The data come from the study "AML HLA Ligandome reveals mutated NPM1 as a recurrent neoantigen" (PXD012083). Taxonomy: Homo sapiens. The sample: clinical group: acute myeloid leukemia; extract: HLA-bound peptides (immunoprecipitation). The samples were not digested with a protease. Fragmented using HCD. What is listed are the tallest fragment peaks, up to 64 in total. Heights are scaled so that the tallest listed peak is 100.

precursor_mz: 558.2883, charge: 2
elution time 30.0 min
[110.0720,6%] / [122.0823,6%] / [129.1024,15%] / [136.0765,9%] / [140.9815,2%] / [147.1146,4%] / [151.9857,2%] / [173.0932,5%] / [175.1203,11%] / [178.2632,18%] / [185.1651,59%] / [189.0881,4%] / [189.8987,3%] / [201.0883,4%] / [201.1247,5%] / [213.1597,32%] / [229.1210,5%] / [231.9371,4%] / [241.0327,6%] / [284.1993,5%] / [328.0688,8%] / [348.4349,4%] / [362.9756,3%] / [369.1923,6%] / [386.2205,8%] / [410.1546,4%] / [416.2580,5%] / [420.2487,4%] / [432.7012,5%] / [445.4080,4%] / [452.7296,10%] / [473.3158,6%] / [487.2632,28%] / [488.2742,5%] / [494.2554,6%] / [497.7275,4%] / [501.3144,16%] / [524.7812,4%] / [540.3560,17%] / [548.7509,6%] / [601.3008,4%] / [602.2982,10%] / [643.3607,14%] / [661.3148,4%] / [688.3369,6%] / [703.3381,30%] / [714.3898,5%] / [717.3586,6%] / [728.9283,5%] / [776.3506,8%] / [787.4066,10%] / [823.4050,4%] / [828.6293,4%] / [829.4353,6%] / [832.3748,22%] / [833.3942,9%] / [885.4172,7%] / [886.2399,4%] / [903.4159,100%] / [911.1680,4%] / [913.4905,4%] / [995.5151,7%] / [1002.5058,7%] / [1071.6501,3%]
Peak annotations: y1 at 175.12, y3 at 386.22, y4 at 487.26, y5 at 602.30, y6 at 703.34, y7 at 832.37, y8 at 903.42, b2 at 213.16, b3 at 284.20, y3-17 at 369.19, y8-18 at 885.42, a2 at 185.17, int AE-28 at 173.09, int AE at 201.09
Match: LVAETDTPNR
Est. probability: 99%
Explained intensity: 51%
Backbone bonds with an ion: 7 of 9
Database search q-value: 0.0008
Organism: Homo sapiens
Neutral mass: 1114.562 Da
Stretches of unproven order: L1-V2, P8-N9